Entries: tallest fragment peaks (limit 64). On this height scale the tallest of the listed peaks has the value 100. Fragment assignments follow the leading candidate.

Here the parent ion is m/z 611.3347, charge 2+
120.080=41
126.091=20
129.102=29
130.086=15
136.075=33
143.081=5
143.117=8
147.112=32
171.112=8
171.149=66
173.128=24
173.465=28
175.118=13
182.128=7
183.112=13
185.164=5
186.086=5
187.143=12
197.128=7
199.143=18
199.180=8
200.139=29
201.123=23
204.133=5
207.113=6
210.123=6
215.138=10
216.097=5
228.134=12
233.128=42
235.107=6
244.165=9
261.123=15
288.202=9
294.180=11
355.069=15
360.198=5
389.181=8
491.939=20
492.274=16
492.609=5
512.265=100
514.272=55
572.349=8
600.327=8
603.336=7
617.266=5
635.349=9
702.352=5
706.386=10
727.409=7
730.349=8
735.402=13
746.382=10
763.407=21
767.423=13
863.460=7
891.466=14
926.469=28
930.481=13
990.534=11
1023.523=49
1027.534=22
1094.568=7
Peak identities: 147.11 is y1 +K, 294.18 is y2 +F, 635.35 is y5 +NNL, 763.41 is y6 +Q, 926.47 is y7 +Y, 1023.52 is y8 +P, 512.27 is y8²⁺, 199.14 is b2 +VV, 129.10 is y1-H2O, 130.09 is y1-NH3, 746.38 is y6-NH3, 171.15 is a2, 389.18 is int(PYQ), 617.27 is int(PYQNN), 730.35 is int(PYQNNL), 120.08 is imm(F), 136.08 is imm(Y)
Best hit: VVPYQNNLFK
Match probability: 99%
Modified residues: none
Calculated monoisotopic mass: 1220.6554 Da
Explained intensity: 45%
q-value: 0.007
Observed mass: 1220.655 Da
Order taken from the database: N6-L8

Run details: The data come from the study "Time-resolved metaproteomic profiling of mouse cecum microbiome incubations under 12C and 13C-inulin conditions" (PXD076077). Digestion was done with trypsin. The peptide ions were fragmented by HCD; the mass spectrometer was Orbitrap Fusion.